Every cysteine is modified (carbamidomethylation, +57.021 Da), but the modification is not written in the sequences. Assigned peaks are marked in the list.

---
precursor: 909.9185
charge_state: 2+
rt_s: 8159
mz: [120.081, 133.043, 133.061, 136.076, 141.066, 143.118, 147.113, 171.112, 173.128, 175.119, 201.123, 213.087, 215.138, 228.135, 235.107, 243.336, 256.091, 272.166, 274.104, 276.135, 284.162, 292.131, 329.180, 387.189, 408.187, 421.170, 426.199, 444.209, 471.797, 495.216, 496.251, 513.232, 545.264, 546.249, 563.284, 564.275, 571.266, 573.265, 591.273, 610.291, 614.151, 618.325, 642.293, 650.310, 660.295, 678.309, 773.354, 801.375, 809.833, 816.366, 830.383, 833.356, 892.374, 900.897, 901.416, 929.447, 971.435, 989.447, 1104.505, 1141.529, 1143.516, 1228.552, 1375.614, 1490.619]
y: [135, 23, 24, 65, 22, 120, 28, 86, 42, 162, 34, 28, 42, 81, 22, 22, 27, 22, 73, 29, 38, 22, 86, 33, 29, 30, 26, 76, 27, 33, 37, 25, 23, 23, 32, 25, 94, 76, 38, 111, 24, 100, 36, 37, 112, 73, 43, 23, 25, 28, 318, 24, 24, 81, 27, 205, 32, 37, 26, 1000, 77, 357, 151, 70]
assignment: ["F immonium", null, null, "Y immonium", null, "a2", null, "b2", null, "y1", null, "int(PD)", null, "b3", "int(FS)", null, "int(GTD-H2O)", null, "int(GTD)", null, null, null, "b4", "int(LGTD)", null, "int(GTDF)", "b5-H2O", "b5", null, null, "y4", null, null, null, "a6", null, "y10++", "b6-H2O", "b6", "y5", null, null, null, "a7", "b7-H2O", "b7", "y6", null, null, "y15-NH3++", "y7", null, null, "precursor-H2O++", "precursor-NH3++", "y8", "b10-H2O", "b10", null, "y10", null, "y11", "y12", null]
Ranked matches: {"GLGTDFSPDVGYNGYTR": "near certain, 99%"}
Molecular formula: C80H115N21O28 | Precursor mass error: +0.2 ppm | Bonds covered: 12 of 16 | Protein match: Presequence protease, mitochondrial (PITRM1, Q5JRX3) | Taxon: Homo sapiens | Order taken from the database: G1-L2, P8-D9, G14-T16

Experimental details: Species sampled: Homo sapiens. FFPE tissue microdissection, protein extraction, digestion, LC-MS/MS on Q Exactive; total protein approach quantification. Tandem mass spectra were obtained by HCD.